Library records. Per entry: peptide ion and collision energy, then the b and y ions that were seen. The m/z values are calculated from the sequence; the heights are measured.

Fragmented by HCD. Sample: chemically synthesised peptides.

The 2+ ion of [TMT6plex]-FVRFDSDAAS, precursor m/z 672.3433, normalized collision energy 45
106.0499(180) y1
177.0870(130) y2
377.2386(650) b1
447.7554(780) b5^2+
476.3070(480) b2
491.2714(100) b6^2+
548.7849(1000) b7^2+
584.3034(50) b8^2+
632.4081(20) b3
894.5035(60) b5
967.4479(20) y9
1096.5625(140) b7

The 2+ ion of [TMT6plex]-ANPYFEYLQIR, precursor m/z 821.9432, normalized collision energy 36
175.1190(170) y1
288.2030(30) y2
301.2073(290) b1
415.2502(410) b2
416.2616(50) y3
512.3030(40) b3
529.3456(30) y4
614.8217(20) y9^2+
675.3663(150) b4
692.4090(170) y5
821.4516(200) y6
822.4348(1000) b5
951.4774(300) b6
968.5200(100) y7
1114.5406(150) b7
1131.5834(60) y8
1227.6248(80) b8
1228.6361(390) y9
1342.6790(180) y10
1355.6833(50) b9
1468.7673(40) b10

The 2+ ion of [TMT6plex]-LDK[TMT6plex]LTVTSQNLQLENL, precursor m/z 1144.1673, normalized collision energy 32
246.1448(60) y2
343.2543(30) b1
375.1874(20) y3
458.2812(150) b2
488.2715(30) y4
616.3301(30) y5
658.9131(40) b8^2+
722.9424(130) b9^2+
779.9639(600) b10^2+
815.5391(30) b3
836.5059(630) b11^2+
900.5352(1000) b12^2+
928.6232(70) b4
957.0772(340) b13^2+
1021.5985(290) b14^2+
1029.6709(60) b5
1078.6200(120) b15^2+
1128.7393(130) b6
1229.7870(60) b7
1316.8190(30) b8
1444.8776(40) b9
1558.9205(50) b10
1672.0045(40) b11
1800.0631(20) b12

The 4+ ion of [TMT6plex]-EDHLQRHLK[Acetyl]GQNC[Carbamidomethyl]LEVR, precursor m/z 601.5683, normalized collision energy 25
274.1874(660) y2
306.1530(290) b3^2+
338.6760(120) y5^2+
362.6950(170) b4^2+
395.6974(140) y6^2+
403.2299(230) y3
474.2397(670) b2
476.9352(690) b9^3+
495.9423(160) b10^3+
516.3140(360) y4
538.6285(710) b11^3+
573.3043(510) b7^2+
576.6428(1000) b12^3+
598.3248(610) y14^3+
611.2986(290) b3
629.8463(410) b8^2+
629.9864(410) b13^3+
644.0111(620) y15^3+
667.6810(240) b14^3+
676.3447(380) y5
710.6953(790) b15^3+
714.8991(230) b9^2+
790.3876(500) y6
807.4391(280) b11^2+
840.4415(280) y13^2+
864.4606(160) b12^2+
896.9836(220) y14^2+
918.4462(160) y7
975.4677(270) y8

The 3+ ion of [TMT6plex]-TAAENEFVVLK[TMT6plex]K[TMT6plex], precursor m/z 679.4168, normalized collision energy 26
331.2179(250) b1
367.2704(170) y2^2+
376.2757(800) y1
402.2550(120) b2
423.8125(550) y3^2+
473.3467(680) y4^2+
522.8809(270) y5^2+
596.4151(670) y6^2+
602.3347(380) b4
660.9364(130) y7^2+
716.3776(190) b5
717.9579(530) y8^2+
733.5336(430) y2
782.4792(310) y9^2+
817.9977(260) y10^2+
830.9874(1000) b11^2+
845.4202(610) b6
846.6177(530) y3
853.5163(540) y11^2+
945.6861(440) y4
992.4886(460) b7
1044.7545(110) y5
1091.5570(400) b8
1190.6255(160) b9

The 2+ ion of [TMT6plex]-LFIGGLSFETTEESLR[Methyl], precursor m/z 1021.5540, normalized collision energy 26
189.1346(380) y1
343.2543(1000) b1
389.2507(400) y3
490.3227(990) b2
518.2933(280) y4
603.4067(950) b3
660.4282(300) b4
717.4497(160) b5
830.5338(310) b6
849.4312(200) y7
850.4305(160) y15^2+
917.5658(120) b7
978.4738(110) y8
1125.5422(120) y9
1193.6768(90) b9
1212.5742(160) y10
1439.7013(240) y13
1699.8538(70) y15

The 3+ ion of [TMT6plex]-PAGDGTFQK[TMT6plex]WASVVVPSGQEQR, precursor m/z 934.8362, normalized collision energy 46
175.1190(990) y1
303.1775(1000) y2
309.1537(40) y5^2+
327.2230(70) b1
398.2601(410) b2
432.2201(80) y3
455.2816(190) b3
560.2787(60) y4
570.3085(950) b4
617.3002(200) y5
680.8849(270) b9^2+
704.3322(120) y6
728.3776(370) b6
773.9246(130) b10^2+
801.3849(580) y7
809.4431(140) b11^2+
852.9591(130) b12^2+
875.4460(180) b7
900.4534(170) y8
999.5218(120) y9
1003.5046(190) b8
1098.5902(50) y10
1185.6222(120) y11
1256.6593(110) y12
1442.7386(40) y13

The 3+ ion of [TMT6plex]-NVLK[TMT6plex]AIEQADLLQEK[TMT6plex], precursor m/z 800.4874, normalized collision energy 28
317.1921(20) y3^2+
344.2131(50) b1
373.7341(30) y4^2+
376.2757(270) y1
443.2816(60) b2
457.3154(110) b4^2+
492.8340(160) b5^2+
505.3183(260) y2
549.3760(370) b6^2+
556.3656(30) b3
613.8973(380) b7^2+
633.3769(400) y3
651.8588(10) y9^2+
677.9266(290) b8^2+
713.4451(330) b9^2+
746.4610(280) y4
770.9586(1000) b10^2+
827.5006(560) b11^2+
859.5450(230) y5
884.0427(370) b12^2+
922.5483(30) y12^2+
948.0720(120) b13^2+
974.5720(100) y6
979.0903(50) y13^2+
1012.5933(100) b14^2+
1028.6245(30) y14^2+
1045.6091(60) y7
1097.7446(20) b6
1173.6677(40) y8
1302.7102(50) y9
1425.8829(10) b9
1486.8314(10) y11